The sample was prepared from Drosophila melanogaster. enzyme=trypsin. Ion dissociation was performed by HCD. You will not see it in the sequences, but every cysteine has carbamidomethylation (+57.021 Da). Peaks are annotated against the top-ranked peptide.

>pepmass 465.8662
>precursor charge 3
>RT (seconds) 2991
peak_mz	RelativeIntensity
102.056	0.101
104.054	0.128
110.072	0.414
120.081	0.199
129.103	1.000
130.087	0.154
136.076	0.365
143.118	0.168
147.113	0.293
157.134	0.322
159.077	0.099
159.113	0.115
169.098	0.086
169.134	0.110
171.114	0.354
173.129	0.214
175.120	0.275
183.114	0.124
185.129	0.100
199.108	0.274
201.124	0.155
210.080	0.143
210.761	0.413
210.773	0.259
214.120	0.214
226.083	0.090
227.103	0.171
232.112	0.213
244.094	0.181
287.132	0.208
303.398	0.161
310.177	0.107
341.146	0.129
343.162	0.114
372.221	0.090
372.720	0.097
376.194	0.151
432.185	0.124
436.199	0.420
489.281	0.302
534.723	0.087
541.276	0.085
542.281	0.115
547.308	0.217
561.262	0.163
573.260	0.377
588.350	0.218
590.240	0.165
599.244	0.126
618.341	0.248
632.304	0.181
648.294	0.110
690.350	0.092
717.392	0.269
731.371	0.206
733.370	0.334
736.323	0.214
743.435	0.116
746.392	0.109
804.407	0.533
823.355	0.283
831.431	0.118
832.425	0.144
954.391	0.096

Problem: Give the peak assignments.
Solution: [(102.06, "imm. E"), (104.05, "imm. M"), (110.07, "imm. H"), (136.08, "imm. Y"), (171.11, "a2"), (175.12, "y1"), (199.11, "b2"), (287.13, "y4++"), (341.15, "internal PEN"), (432.19, "y10+++"), (436.20, "y3"), (534.72, "y8++"), (573.26, "y4"), (590.24, "y9-H2O++"), (599.24, "y9++"), (736.32, "y5"), (823.36, "y6"), (954.39, "y7")]

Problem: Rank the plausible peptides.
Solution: TPENMSYHCTR (very strong)